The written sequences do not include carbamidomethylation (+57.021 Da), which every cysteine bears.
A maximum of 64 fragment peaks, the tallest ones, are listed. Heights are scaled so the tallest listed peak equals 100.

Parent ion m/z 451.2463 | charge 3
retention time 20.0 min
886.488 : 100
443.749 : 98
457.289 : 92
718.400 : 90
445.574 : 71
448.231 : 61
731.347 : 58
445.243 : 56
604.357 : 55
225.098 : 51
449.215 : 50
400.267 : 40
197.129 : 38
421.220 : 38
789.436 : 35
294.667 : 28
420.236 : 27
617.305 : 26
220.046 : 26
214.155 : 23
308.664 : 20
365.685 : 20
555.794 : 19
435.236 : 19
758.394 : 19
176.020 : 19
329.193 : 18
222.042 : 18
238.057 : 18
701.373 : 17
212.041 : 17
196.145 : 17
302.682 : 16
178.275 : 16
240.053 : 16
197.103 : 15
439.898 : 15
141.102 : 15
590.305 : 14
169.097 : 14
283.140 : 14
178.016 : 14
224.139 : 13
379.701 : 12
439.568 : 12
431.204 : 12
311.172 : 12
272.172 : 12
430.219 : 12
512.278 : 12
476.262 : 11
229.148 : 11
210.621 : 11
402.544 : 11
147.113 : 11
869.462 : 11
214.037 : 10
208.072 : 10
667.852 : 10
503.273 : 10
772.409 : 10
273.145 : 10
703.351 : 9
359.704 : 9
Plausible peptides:
* QLSHPANFGPRK | 0.99
Chemical formula: C60H94N20O16
Calculated mass: 1350.7157 Da
Precursor mass error: +1.0 ppm
Backbone bonds with an ion: 9 of 11
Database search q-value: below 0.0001
Organism: Homo sapiens
Observed mass: 1350.717 Da
Annotation: 141.102 int PA-28; 147.113 y(1); 169.097 int PA; 197.103 int SH-28; 214.155 a(2); 224.139 b(2)-18; 225.098 int SH; 229.148 y(4)^2; 273.145 b(5)-18^2; 283.140 int PAN; 302.682 y(5)^2; 308.664 b(6)-18^2; 311.172 b(3)-18; 359.704 y(6)^2; 365.685 b(7)-18^2; 400.267 y(3); 435.236 y(8)-17^2; 443.749 y(8)^2; 445.243 prec-18^3; 445.574 prec-17^3; 449.215 b(4)-17; 457.289 y(4); 512.278 y(9)^2; 555.794 y(10)^2; 604.357 y(5); 617.305 b(6)-17; 701.373 y(6)-17; 718.400 y(6); 731.347 b(7)-17; 772.409 y(7)-17; 789.436 y(7); 869.462 y(8)-17; 886.488 y(8)

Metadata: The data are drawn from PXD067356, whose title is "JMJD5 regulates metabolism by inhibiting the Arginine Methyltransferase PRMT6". The study's record names Homo sapiens and Mus musculus. Cleavage enzyme: trypsin. The mass spectrometer used was Orbitrap Fusion Lumos, with HCD as the fragmentation method.